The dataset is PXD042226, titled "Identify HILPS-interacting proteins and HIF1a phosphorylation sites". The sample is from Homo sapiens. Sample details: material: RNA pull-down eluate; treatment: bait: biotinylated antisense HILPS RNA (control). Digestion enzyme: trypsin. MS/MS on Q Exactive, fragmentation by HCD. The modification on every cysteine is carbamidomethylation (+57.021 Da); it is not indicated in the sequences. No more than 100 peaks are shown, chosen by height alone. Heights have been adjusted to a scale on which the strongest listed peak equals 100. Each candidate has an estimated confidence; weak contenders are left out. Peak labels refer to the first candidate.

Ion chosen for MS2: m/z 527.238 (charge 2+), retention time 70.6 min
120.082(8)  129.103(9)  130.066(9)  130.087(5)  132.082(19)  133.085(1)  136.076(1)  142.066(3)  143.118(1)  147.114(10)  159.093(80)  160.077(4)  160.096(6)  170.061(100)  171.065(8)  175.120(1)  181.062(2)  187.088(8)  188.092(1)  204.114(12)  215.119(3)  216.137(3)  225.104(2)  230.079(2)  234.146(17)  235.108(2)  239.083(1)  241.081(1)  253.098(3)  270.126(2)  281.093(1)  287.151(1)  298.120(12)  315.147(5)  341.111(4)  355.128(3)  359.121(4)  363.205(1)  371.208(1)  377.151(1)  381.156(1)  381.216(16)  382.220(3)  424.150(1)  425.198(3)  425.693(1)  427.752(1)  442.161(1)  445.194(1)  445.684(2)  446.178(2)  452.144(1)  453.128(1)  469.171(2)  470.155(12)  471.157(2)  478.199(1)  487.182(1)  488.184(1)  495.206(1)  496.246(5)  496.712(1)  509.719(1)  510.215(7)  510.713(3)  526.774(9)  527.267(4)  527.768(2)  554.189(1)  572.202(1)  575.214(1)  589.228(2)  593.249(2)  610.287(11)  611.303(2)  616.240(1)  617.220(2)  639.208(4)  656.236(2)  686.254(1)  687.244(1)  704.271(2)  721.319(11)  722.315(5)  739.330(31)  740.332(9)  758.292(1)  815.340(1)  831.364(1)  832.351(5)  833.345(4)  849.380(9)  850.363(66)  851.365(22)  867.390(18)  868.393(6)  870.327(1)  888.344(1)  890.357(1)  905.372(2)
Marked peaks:
| m/z | ion |
|---|---|
| 147.114 | y1 +K |
| 234.146 | y2 +S |
| 381.216 | y3 +F |
| 496.246 | y4 +D |
| 610.287 | y5 +N |
| 739.330 | y6 +E |
| 867.390 | y7 +Q |
| 315.147 | b2 +WQ |
| 129.103 | y1-H2O |
| 130.087 | y1-NH3 |
| 216.137 | y2-H2O |
| 363.205 | y3-H2O |
| 721.319 | y6-H2O |
| 849.380 | y7-H2O |
| 850.363 | y7-NH3 |
| 425.198 | y7-H2O^2 |
| 298.120 | b2-NH3 |
| 656.236 | b5-NH3 |
| 287.151 | a2 |
| 230.079 | internal-ND |
| 235.108 | internal-FS |
| 341.111 | internal-END-H2O |
| 359.121 | internal-END |
| 377.151 | internal-NDF |
| 487.182 | internal-QEND |
| 120.082 | imm. F |
| 159.093 | imm. W |
| 160.096 | imm. W 13C |
| 382.220 | y3 13C |
| 740.332 | y6 13C |
| 851.365 | y7-NH3 13C |
| 868.393 | y7 13C |
Interpretation: WQENDFSK (99%)
Modified residues: none; Elemental formula: C47H64N12O16; Calculated mass: 1052.4563 Da; Intensity explained: 57%; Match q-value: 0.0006; Protein match: Acetyl-CoA carboxylase 1 (ACACA, Q13085); Taxon: Homo sapiens; Observed mass: 1052.461 Da; Order not shown by the fragments: none